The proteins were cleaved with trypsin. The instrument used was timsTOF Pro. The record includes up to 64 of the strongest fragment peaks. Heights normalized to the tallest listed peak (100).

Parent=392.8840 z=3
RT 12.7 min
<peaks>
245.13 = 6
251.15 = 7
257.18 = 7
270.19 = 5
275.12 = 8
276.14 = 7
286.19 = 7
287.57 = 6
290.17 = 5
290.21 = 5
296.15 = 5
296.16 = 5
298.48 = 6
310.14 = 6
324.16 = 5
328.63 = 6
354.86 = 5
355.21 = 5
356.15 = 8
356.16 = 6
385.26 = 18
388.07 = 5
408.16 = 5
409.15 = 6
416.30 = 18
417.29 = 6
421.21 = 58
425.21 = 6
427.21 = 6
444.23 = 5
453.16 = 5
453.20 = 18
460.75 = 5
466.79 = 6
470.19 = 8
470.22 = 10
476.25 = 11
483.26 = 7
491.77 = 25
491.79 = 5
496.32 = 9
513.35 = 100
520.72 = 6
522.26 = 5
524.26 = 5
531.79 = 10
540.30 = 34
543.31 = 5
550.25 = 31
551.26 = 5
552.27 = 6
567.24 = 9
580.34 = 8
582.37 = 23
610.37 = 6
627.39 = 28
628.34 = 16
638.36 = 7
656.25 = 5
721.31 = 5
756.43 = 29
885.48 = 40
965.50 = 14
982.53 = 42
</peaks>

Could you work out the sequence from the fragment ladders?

The precursor appears at m/z 392.8840 with charge 3+; its neutral mass is 1175.630 Da.

Reading the y ions from the C-terminus, with water plus a proton (19.018) as the start:
y ion 416.30: +397.28 = a gap of unknown composition
y ion 513.35: +97.05 = P
y ion 627.39: +114.04 = N
y ion 756.43: +129.04 = E
y ion 885.48: +129.05 = E
y ion 982.53: +97.05 = P
Step from the final y ion to the whole peptide (MH+): 194.11 = possibly P + P

b ions, from the N-terminus, starting at a proton (1.007):
b ion 421.21: +420.20 = a gap of unknown composition
b ion 550.25: +129.04 = E

Putting the steps together: [gap 194.11]PEENP[gap 397.28]. This is not a full sequence.

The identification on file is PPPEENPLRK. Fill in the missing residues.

194.11 Da is PP, whose residues add up to 194.106.
397.28 Da is LRK, whose residues add up to 397.280.
Peptide mass: 1175.630 Da (calculated).

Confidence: high, 99%
What each peak is:
257.18: y4++
270.19: internal LR
286.19: y2-NH3+
356.15: internal PEE
416.30: y3+
421.21: b4+
453.20: internal PPEE
483.26: y8-NH3++
491.77: y8++
496.32: y4-NH3+
513.35: y4+
522.26: a5+
531.79: y9-NH3++
540.30: y9++
550.25: b5+
567.24: internal PPEEN
610.37: y5-NH3+
627.39: y5+
756.43: y6+
885.48: y7+
965.50: y8-NH3+
982.53: y8+